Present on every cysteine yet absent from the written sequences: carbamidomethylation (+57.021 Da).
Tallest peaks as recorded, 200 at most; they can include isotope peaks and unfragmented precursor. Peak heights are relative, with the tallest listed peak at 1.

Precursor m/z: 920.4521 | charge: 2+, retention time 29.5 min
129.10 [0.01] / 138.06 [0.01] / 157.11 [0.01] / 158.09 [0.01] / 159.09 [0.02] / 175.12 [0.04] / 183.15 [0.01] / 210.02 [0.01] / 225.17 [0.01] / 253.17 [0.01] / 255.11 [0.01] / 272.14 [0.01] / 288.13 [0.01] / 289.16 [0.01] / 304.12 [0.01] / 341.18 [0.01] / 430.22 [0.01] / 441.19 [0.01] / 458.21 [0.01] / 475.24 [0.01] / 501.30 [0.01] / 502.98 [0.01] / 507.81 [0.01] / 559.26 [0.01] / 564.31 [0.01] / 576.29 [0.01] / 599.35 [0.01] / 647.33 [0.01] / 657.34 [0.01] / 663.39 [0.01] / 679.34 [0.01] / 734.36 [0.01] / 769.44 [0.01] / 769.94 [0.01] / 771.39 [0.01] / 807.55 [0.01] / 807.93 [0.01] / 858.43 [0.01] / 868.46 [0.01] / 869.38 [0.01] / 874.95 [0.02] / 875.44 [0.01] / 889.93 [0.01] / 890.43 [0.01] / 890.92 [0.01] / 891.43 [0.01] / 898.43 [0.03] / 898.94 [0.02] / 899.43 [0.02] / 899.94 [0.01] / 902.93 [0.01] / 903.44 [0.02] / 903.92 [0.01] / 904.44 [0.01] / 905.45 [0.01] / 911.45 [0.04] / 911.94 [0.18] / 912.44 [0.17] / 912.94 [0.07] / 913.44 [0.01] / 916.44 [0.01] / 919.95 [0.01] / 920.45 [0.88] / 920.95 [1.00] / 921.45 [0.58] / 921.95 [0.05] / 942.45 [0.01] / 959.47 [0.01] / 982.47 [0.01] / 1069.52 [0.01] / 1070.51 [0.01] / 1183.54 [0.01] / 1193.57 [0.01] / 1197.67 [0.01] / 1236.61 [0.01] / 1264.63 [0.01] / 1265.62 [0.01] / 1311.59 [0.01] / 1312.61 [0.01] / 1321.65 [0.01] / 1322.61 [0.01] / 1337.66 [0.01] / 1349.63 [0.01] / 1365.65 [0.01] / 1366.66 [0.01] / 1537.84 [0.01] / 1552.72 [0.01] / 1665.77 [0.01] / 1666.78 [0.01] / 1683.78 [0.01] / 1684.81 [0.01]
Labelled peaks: 157.11: y1-18, 158.09: y1-17, 159.09: immonium W, 175.12: y1, 253.17: b2-17, 272.14: y2-17, 288.13: internal TW, 289.16: y2, 430.22: b3, 458.21: y3-17, 475.24: y3, 559.26: y4-17, 576.29: y4, 647.33: y5, 657.34: b5, 734.36: y6, 771.39: b6, 858.43: b7, 911.45: parent-18^2, 911.94: parent-17^2, 912.44: parent-17^2 iso1, 912.94: parent-17^2 iso2, 913.44: parent-17^2 iso3, 920.45: parent^2, 920.95: parent^2 iso1, 921.45: parent^2 iso2, 921.95: parent^2 iso3, 942.45: b8-17, 959.47: b8, 982.47: y8, 1183.54: y10, 1193.57: b10, 1311.59: y11, 1337.66: a12, 1365.65: b12, 1366.66: b12 iso1, 1665.77: b14, 1666.78: b14 iso1, 1683.78: y14
Sequence: RICVQNSTFSATWNR
Assignment confidence: confident, 99%
Alternative assignments: none close
Chemical formula: C78H122N26O24S
Calculated monoisotopic mass: 1838.8846 Da
Error: +2.7 ppm
Matched intensity: 89%
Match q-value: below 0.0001
Species: Homo sapiens

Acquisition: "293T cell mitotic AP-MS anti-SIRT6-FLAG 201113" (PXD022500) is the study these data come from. Taxonomy: Homo sapiens. Experimental condition: strain: HEK293T; material: cells; treatment: paclitaxel (mitotic arrest); time: mitosis; medium: DMEM with 10% fetal bovine serum; extract: anti-FLAG immunoprecipitation, in-gel digest. Proteins were subjected to digestion with trypsin. Instrument used: Q Exactive HF. Fragmentation used: HCD.